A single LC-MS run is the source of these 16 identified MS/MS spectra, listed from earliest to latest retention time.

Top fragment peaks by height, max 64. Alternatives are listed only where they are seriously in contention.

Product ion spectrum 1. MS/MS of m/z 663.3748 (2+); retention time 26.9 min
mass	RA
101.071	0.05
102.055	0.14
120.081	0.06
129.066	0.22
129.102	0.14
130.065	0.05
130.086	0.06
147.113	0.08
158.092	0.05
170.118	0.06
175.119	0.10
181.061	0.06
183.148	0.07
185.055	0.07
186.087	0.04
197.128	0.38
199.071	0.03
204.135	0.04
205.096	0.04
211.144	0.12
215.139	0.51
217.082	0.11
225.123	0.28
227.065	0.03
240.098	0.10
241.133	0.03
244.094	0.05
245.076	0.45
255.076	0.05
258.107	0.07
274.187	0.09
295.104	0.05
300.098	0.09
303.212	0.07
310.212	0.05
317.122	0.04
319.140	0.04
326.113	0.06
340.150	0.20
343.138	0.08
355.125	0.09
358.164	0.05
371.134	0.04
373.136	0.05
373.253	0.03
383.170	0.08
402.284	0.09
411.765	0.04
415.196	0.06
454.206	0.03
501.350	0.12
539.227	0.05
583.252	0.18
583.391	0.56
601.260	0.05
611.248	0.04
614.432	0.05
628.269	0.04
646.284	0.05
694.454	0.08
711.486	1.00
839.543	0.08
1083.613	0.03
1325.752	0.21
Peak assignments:
147.11 y1
303.21 y2
402.28 y3
501.35 y4
614.43 y5
711.49 y6
839.54 y7
1083.61 y9
358.16 b3
129.10 y1-H2O
130.09 y1-NH3
694.45 y6-NH3
411.77 y7-NH3²⁺
225.12 b2-H2O
340.15 b3-H2O
102.06 a1
215.14 a2
310.21 PLV internal
355.13 DEQ-H2O internal
373.14 DEQ internal
101.07 imm. Q
Call: EIDEQPLVVRK (almost certain, 99%)
Calculated monoisotopic mass: 1324.7351 Da
Mass error: -0.0 ppm
Backbone bonds with an ion: 9 of 10
Taxon: Priestia megaterium
Stretches of unproven order: E1-I2

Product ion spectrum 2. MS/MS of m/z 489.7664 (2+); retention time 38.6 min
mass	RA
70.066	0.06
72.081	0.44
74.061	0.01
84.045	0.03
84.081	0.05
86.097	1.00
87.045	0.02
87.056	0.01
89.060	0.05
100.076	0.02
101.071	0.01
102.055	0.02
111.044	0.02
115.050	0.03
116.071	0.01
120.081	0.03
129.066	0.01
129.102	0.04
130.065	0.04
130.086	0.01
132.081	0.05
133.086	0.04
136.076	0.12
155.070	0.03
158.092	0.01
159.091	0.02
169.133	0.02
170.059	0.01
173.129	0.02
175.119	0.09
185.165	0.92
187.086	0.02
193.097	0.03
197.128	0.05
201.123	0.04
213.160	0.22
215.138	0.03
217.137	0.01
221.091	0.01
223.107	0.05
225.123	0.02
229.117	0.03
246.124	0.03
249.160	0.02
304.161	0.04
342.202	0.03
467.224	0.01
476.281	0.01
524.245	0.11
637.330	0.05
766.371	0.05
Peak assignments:
175.12 y1
304.16 y2
467.22 y3
524.25 y4
637.33 y5
766.37 y6
213.16 b2
342.20 b3
158.09 y1-NH3
185.17 a2
193.10 GY-CO internal
201.12 VE-CO internal
221.09 GY internal
229.12 VE internal
72.08 imm. V
84.05 imm. E-H2O
86.10 imm. L/I
102.06 imm. E
136.08 imm. Y
Call: LVELGYER (almost certain, 99%)
Calculated monoisotopic mass: 977.5182 Da
Mass error: +0.1 ppm
Backbone bonds with an ion: 6 of 7
Taxon: Priestia megaterium
Stretches of unproven order: L1-V2

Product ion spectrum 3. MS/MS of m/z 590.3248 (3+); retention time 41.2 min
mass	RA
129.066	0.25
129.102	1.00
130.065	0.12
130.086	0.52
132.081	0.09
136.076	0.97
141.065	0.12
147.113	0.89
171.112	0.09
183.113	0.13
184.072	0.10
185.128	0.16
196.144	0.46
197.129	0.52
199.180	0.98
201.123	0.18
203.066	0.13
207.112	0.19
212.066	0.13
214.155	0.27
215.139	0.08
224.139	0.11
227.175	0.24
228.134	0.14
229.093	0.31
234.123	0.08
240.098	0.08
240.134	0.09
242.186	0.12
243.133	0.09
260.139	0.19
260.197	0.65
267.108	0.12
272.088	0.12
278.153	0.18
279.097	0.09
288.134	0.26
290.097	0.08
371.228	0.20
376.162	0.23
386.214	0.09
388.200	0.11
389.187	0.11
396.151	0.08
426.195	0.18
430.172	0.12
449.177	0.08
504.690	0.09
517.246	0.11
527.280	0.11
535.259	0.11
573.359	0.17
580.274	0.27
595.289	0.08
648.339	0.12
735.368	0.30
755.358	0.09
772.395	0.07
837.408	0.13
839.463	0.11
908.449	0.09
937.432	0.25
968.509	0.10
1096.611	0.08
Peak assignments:
147.11 y1
260.20 y2
573.36 y5
839.46 y7
968.51 y8
1096.61 y9
227.18 b2
129.10 y1-H2O
130.09 y1-NH3
242.19 y2-H2O
371.23 y3-H2O
199.18 a2
376.16 NNF internal
396.15 EHE internal
Call: ILNNFAKEHEALEIK (almost certain, 99%)
Calculated monoisotopic mass: 1767.9519 Da
Mass error: +0.4 ppm
Backbone bonds with an ion: 7 of 14
Taxon: Priestia megaterium
Stretches of unproven order: N3-A6, H9-E10, A11-E13

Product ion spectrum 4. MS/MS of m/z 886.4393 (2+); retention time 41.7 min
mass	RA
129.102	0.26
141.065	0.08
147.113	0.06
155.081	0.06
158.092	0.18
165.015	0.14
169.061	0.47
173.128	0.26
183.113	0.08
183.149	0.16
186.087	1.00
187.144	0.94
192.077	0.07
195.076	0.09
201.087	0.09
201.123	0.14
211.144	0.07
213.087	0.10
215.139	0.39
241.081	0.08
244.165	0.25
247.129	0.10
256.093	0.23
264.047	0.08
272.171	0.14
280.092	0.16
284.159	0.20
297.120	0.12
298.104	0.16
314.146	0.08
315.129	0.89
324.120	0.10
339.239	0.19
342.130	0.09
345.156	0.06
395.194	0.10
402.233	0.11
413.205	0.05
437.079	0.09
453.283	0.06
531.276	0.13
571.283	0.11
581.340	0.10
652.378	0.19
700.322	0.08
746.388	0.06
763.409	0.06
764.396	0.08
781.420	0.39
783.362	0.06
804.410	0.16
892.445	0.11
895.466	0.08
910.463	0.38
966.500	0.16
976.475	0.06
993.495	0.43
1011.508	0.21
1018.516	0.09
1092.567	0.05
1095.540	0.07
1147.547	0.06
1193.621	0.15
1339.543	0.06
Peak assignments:
247.13 y2
186.09 b2
315.13 b3
895.47 b8
966.50 b9
1095.54 b10
169.06 b2-NH3
297.12 b3-H2O
298.10 b3-NH3
158.09 a2
314.15 NQA internal
339.24 PIK internal
453.28 PIKN internal
581.34 PIKNQ internal
652.38 PIKNQA internal
Call: NAEPIKNQAEETVTID (highly likely, 85%)
Calculated monoisotopic mass: 1770.8636 Da
Mass error: +0.3 ppm
Backbone bonds with an ion: 6 of 15
Taxon: Priestia megaterium
Stretches of unproven order: N1-A2, P4-Q8, E11-T14, I15-D16

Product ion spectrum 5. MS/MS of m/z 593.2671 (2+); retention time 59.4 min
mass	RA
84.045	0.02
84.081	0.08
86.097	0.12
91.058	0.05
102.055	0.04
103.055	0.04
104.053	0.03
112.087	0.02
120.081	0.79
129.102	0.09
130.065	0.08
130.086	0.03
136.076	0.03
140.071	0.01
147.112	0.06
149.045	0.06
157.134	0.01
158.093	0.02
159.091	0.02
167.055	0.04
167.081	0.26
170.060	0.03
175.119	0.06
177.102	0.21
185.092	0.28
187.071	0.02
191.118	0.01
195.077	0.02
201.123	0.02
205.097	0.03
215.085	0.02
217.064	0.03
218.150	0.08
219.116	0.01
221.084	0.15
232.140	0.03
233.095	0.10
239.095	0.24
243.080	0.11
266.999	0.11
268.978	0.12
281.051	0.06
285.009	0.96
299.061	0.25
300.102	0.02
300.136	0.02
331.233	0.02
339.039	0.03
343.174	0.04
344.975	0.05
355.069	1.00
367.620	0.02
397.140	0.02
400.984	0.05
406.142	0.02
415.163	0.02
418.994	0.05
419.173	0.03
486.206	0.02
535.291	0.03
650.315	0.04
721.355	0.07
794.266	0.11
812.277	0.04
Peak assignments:
147.11 y1
218.15 y2
331.23 y3
535.29 y5
650.32 y6
721.36 y7
129.10 y1-H2O
130.09 y1-NH3
201.12 y2-NH3
243.08 b2-H2O
300.10 b3-H2O
102.06 a1
233.10 a2
84.05 imm. E-H2O
84.08 imm. K-NH3
86.10 imm. L/I
104.05 imm. M
120.08 imm. F
Call: EMGFADCTIAK (almost certain, 99%)
Calculated monoisotopic mass: 1184.5206 Da
Mass error: -0.8 ppm
Backbone bonds with an ion: 6 of 10
Taxon: Priestia megaterium
Stretches of unproven order: E1-F4, C7-T8

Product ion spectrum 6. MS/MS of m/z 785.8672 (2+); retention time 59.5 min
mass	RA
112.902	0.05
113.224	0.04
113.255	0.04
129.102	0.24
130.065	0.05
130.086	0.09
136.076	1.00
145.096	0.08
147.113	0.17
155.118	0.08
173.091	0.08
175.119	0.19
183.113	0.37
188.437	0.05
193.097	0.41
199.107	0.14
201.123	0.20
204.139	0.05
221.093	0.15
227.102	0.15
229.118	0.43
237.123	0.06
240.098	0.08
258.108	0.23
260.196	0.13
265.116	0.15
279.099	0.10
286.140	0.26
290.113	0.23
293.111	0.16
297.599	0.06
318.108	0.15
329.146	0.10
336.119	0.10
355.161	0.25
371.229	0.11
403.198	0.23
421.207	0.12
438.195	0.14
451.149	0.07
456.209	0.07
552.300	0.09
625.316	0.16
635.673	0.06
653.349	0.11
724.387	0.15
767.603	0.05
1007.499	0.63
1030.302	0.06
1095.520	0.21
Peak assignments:
147.11 y1
260.20 y2
552.30 y4
653.35 y5
1007.50 y8
229.12 b2
286.14 b3
129.10 y1-H2O
130.09 y1-NH3
371.23 y3-H2O
201.12 a2
336.12 DGY internal
355.16 PEQ internal
456.21 PEQT internal
136.08 imm. Y
Call: LDGYDPEQTYELK (almost certain, 99%)
Calculated monoisotopic mass: 1569.7199 Da
Mass error: -0.0 ppm
Backbone bonds with an ion: 7 of 12
Taxon: Priestia megaterium
Stretches of unproven order: L1-D2, Y4-D5, P6-Q8, Y10-E11

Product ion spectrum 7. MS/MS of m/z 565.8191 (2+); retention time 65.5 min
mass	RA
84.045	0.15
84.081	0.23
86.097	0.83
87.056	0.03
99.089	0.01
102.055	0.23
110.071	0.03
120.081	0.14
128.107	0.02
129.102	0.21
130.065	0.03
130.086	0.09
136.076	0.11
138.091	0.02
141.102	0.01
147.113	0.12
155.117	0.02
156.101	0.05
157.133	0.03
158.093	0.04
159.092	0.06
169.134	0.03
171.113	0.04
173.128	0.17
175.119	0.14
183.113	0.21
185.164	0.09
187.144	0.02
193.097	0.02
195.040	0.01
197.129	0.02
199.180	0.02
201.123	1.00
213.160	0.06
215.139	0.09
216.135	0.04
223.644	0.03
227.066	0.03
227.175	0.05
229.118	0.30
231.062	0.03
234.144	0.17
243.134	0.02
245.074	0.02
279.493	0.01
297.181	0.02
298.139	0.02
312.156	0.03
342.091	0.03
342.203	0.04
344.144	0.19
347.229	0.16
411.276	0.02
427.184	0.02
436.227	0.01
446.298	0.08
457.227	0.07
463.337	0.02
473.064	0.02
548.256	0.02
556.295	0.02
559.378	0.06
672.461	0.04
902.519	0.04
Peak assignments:
147.11 y1
234.14 y2
347.23 y3
446.30 y4
559.38 y5
672.46 y6
902.52 y8
229.12 b2
344.14 b3
129.10 y1-H2O
130.09 y1-NH3
216.14 y2-H2O
201.12 a2
185.16 LV-CO internal
199.18 LL-CO internal
213.16 LV internal
227.18 LL internal
231.06 DD internal
342.20 DLL internal
457.23 DDLL internal
84.05 imm. E-H2O
84.08 imm. K-NH3
86.10 imm. L/I
102.06 imm. E
Call: VEDDLLVLSK (almost certain, 99%)
Calculated monoisotopic mass: 1129.6231 Da
Mass error: +0.5 ppm
Backbone bonds with an ion: 8 of 9
Taxon: Priestia megaterium
Stretches of unproven order: V1-E2

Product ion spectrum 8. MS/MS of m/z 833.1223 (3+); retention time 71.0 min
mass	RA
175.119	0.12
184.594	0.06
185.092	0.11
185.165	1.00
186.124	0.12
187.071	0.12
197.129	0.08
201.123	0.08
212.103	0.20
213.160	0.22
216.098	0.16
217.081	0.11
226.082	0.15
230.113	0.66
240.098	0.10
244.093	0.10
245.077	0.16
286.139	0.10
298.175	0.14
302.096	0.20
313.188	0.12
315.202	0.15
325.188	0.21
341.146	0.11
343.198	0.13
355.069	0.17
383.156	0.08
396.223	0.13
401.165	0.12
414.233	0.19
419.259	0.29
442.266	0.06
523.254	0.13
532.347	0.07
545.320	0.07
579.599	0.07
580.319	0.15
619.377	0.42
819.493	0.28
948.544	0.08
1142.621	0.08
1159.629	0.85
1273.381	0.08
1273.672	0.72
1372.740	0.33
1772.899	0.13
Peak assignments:
419.26 y4
532.35 y5
619.38 y6
819.49 y8
948.54 y9
1159.63 y11
580.32 y11²⁺
1273.67 y12
1372.74 y13
1772.90 y17
213.16 b2
442.27 b5
315.20 y3-NH3
185.17 a2
186.12 GK internal
187.07 EG internal
201.12 VT internal
212.10 NP internal
216.10 NE-CO internal
217.08 ES internal
226.08 NE-H2O internal
230.11 TGA internal
244.09 NE internal
245.08 DE internal
286.14 AVD internal
302.10 DEG internal
313.19 VVN internal
341.15 PNE internal
343.20 TGAL internal
401.17 VDEG internal
Call: LVTGALAVDEGVVNPNESISISGKK (highly likely, 90%)
Calculated monoisotopic mass: 2496.3435 Da
Mass error: +0.6 ppm
Backbone bonds with an ion: 11 of 24
Taxon: Priestia megaterium
Stretches of unproven order: L1-V2, T3-A5, L6-V8, D9-V12, P15-N16, S18-I19, S22-K25

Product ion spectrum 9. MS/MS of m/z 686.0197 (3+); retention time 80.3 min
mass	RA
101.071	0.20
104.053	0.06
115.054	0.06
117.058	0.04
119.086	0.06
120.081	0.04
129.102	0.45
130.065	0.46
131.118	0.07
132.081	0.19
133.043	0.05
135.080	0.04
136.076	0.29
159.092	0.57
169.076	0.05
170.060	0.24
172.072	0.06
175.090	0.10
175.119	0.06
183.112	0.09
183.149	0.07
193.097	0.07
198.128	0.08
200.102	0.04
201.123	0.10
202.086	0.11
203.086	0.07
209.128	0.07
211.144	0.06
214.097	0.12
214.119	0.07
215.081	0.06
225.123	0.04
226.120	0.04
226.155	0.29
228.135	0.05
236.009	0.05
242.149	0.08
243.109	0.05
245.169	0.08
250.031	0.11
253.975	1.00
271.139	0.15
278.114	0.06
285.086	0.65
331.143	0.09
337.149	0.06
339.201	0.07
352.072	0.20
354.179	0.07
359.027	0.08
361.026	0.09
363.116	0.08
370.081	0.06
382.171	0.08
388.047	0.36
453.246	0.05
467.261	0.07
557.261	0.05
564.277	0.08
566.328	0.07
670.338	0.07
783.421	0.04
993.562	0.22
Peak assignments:
175.12 y1
557.26 y4
670.34 y5
783.42 y6
993.56 y8
203.09 b2
331.14 b3
175.09 a2
101.07 imm. Q
104.05 imm. M
136.08 imm. Y
Call: MAQVAADYNVPIILMHNR (highly likely, 90%)
Calculated monoisotopic mass: 2055.0394 Da
Mass error: -1.0 ppm
Backbone bonds with an ion: 7 of 17
Taxon: Priestia megaterium
Stretches of unproven order: M1-A2, V4-V10, P11-I12, M15-N17

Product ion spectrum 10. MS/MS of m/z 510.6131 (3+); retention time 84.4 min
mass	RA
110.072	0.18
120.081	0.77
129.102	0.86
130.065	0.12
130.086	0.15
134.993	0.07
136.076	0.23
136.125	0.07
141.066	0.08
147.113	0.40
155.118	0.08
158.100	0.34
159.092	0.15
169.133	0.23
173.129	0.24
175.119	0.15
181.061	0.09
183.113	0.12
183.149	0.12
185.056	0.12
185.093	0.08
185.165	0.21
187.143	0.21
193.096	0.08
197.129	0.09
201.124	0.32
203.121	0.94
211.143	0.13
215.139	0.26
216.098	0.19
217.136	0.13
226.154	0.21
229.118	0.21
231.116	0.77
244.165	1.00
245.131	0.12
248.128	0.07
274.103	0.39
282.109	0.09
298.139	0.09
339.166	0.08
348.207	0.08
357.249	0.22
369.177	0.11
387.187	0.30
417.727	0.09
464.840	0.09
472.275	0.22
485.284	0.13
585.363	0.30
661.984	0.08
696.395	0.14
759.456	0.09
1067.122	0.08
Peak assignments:
147.11 y1
244.17 y2
357.25 y3
472.28 y4
585.36 y5
231.12 b2
129.10 y1-H2O
130.09 y1-NH3
226.15 y2-H2O
696.40 y6-NH3
348.21 y6-H2O²⁺
203.12 a2
274.10 TGD internal
387.19 ITGD internal
Call: MVITGDISQIDLPK (highly likely, 90%)
Calculated monoisotopic mass: 1528.8171 Da
Mass error: +0.3 ppm
Backbone bonds with an ion: 6 of 13
Taxon: Priestia megaterium
Stretches of unproven order: M1-V2, I3-Q9

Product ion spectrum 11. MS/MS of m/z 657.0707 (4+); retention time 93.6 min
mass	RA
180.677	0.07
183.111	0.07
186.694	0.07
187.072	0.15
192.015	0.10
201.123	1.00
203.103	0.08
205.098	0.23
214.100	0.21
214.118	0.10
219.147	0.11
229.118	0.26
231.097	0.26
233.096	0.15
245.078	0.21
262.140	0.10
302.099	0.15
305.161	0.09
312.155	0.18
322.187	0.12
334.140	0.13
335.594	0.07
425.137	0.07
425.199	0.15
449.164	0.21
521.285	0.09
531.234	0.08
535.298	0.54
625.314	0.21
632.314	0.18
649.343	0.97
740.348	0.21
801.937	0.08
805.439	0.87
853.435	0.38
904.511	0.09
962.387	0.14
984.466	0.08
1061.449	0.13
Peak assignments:
322.19 y2
535.30 y5
649.34 y6
805.44 y8
904.51 y9
231.10 b2
962.39 b8
1061.45 b9
531.23 b9²⁺
305.16 y2-NH3
632.31 y6-NH3
203.10 a2
334.14 a3
187.07 GE internal
205.10 FG internal
214.12 NV internal
245.08 DE internal
302.10 GED internal
449.16 FGED internal
Call: TEMKNDENVLVFGEDVGVNGGVFR (highly likely, 90%)
Calculated monoisotopic mass: 2624.2541 Da
Mass error: -0.1 ppm
Backbone bonds with an ion: 8 of 23
Taxon: Priestia megaterium
Stretches of unproven order: T1-E2, M3-N8, L10-D15, G17-V18, G20-V22, F23-R24

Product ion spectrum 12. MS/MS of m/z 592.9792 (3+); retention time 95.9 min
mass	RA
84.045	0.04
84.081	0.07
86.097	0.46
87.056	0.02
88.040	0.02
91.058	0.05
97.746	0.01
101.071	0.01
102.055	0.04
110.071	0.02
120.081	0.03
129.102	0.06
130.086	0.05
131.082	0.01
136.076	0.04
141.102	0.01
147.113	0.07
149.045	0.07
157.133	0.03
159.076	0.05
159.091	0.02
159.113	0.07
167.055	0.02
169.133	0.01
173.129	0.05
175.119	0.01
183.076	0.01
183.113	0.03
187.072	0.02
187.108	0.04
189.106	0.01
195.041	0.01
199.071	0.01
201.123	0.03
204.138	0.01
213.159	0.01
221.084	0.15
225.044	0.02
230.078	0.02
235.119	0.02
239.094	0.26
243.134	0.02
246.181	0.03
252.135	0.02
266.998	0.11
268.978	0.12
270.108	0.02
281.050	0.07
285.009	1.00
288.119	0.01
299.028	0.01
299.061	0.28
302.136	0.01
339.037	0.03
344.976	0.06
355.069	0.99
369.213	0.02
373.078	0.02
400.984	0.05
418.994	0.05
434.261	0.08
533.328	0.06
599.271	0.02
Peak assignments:
147.11 y1
246.18 y2
434.26 y4
533.33 y5
159.08 b2
288.12 b3
129.10 y1-H2O
130.09 y1-NH3
270.11 b3-H2O
599.27 b6-H2O
131.08 a2
84.05 imm. E-H2O
84.08 imm. K-NH3
86.10 imm. L/I
87.06 imm. N
88.04 imm. D
102.06 imm. E
Call: TGESLEVSVDNLVSTVK (highly likely, 90%)
Calculated monoisotopic mass: 1775.9153 Da
Mass error: +0.3 ppm
Backbone bonds with an ion: 6 of 16
Taxon: Priestia megaterium
Stretches of unproven order: T1-G2, S4-L12, S14-T15

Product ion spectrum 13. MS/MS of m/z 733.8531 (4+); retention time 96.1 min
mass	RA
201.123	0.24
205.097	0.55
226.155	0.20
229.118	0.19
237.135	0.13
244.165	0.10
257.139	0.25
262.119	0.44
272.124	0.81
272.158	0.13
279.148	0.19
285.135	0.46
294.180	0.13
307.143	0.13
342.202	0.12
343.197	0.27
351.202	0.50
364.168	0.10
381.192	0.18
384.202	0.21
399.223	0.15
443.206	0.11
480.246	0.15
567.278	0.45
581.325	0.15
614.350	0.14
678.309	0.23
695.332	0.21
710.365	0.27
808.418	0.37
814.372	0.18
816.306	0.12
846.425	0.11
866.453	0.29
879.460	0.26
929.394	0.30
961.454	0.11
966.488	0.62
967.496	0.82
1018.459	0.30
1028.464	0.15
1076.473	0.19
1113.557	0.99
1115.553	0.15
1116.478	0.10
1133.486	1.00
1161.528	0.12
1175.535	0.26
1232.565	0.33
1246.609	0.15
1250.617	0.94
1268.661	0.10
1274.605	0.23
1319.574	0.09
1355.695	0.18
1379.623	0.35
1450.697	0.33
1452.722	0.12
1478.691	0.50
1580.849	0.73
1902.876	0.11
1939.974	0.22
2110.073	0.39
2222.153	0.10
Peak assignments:
294.18 y2
351.20 y3
480.25 y4
567.28 y5
695.33 y6
808.42 y7
879.46 y8
966.49 y9
1113.56 y10
1250.62 y11
205.10 b2
262.12 b3
678.31 y6-NH3
1319.57 b12-H2O
1018.46 b18-H2O²⁺
384.20 FVH internal
443.21 HFSA internal
Call: GFGFIERENGDDVFVHFSAIQSEGFK (highly likely, 90%)
Calculated monoisotopic mass: 2931.3828 Da
Mass error: +0.2 ppm
Backbone bonds with an ion: 12 of 25
Stretches of unproven order: G1-F2, F4-V15, F25-K26
Another precursor seems to contribute: VGDVIDIIGLTEEPKSTTVTGVEMFRK, 4+, precursor 734.39. Ions: b3 272.12, y4 581.33, y5 710.37, y7 866.45, y11 1268.66, y12 1355.70, y14 1580.85, y17 1939.97, y19 2110.07

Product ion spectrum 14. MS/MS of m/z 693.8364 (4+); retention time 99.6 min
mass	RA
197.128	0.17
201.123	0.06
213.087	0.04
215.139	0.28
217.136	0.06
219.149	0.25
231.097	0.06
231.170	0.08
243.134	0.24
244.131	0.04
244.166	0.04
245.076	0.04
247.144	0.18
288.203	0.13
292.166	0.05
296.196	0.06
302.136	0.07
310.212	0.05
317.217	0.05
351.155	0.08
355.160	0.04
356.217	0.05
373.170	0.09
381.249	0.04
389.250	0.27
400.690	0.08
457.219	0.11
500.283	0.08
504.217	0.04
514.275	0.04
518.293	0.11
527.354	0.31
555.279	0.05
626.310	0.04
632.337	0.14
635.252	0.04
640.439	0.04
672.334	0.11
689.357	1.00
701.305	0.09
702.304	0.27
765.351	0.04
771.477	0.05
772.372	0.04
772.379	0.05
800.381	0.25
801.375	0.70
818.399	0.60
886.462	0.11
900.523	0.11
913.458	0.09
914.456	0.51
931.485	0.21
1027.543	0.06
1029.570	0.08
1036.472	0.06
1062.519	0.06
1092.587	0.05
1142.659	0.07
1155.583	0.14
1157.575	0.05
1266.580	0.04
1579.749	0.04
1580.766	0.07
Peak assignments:
288.20 y2
389.25 y3
518.29 y4
632.34 y5
689.36 y6
818.40 y7
931.49 y8
1062.52 y9
215.14 b2
1579.75 b14
500.28 y4-H2O
672.33 y6-NH3
801.38 y7-NH3
914.46 y8-NH3
197.13 b2-H2O
296.20 b3-H2O
201.12 TV internal
213.09 TE-H2O internal
231.10 TE internal
243.13 LE internal
244.13 KD internal
245.08 DE internal
292.17 YK internal
302.14 TEA internal
355.16 KDE-H2O internal
373.17 KDE internal
1580.77 b14 M+1
Call: LTVTEAAATWYKDEMMLEGNETIR (highly likely, 90%)
Calculated monoisotopic mass: 2771.3146 Da
Mass error: +0.7 ppm
Backbone bonds with an ion: 10 of 23
Taxon: Priestia megaterium
Stretches of unproven order: L1-T2, V3-E14, I23-R24

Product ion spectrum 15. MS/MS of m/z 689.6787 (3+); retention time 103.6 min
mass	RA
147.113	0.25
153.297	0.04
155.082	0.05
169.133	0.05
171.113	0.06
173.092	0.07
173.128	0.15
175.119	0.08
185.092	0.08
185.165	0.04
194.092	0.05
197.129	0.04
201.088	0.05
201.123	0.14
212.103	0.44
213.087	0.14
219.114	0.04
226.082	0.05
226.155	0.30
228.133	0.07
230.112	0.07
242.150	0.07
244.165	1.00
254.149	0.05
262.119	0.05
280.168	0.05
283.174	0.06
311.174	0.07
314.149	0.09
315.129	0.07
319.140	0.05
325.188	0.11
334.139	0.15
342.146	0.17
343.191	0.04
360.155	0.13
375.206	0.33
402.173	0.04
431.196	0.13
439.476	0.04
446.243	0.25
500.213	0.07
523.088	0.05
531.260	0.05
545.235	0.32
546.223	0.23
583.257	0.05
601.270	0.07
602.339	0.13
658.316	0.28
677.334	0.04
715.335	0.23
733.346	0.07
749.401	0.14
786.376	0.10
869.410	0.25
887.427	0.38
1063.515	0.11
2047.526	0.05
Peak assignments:
147.11 y1
244.17 y2
375.21 y3
446.24 y4
602.34 y6
749.40 y7
1063.52 y10
230.11 b2
733.35 b7
226.16 y2-H2O
212.10 b2-H2O
213.09 b2-NH3
360.16 b3-NH3
431.20 b4-NH3
545.24 b5-H2O
546.22 b5-NH3
658.32 b6-H2O
715.34 b7-H2O
786.38 b8-H2O
887.43 b9-H2O
155.08 AT-H2O internal
171.11 IG internal
173.09 AT internal
173.13 TV-CO internal
201.09 AE internal
201.12 TV internal
219.11 FA internal
228.13 GVA internal
242.15 IGA internal
262.12 NF internal
315.13 AEN internal
319.14 NFG internal
334.14 FAD internal
Call: QTFADIGATVAENFGVAMPK (highly likely, 90%)
Calculated monoisotopic mass: 2066.0143 Da
Mass error: -0.0 ppm
Backbone bonds with an ion: 9 of 19
Taxon: Priestia megaterium
Stretches of unproven order: Q1-T2, F3-G7, A8-V10, A11-N13, G15-V16

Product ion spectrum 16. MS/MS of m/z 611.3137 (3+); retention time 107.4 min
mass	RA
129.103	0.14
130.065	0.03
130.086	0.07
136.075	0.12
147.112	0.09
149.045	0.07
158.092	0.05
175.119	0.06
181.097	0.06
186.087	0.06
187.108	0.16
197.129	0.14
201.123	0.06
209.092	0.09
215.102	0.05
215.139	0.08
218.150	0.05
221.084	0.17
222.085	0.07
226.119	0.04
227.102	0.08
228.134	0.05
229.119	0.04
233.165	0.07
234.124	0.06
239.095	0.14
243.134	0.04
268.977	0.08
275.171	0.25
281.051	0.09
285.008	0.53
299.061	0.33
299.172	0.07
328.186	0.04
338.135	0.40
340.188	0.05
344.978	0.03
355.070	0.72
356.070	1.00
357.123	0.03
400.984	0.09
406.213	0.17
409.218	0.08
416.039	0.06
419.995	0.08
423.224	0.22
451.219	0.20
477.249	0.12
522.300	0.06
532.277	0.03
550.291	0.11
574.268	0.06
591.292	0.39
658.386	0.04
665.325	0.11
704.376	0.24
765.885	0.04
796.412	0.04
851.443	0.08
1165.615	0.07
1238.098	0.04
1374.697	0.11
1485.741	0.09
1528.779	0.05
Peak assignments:
147.11 y1
218.15 y2
275.17 y3
406.21 y4
477.25 y5
591.29 y6
704.38 y7
851.44 y8
227.10 b2
796.41 b7
129.10 y1-H2O
130.09 y1-NH3
201.12 y2-NH3
574.27 y6-NH3
209.09 b2-H2O
338.14 b3-H2O
451.22 b4-H2O
550.29 b5-H2O
299.17 LAN internal
328.19 IVD internal
340.19 PEI internal
Call: EPEIVDLANFLNAMGAK (almost certain, 99%)
Calculated monoisotopic mass: 1830.9186 Da
Mass error: +0.4 ppm
Backbone bonds with an ion: 10 of 16
Taxon: Priestia megaterium
Stretches of unproven order: E1-P2, E3-L7, A8-N9

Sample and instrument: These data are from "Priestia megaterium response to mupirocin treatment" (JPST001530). Sample source (organism): Priestia megaterium NBRC 15308 = ATCC 14581. For digestion, trypsin was used. The data come from Q Exactive.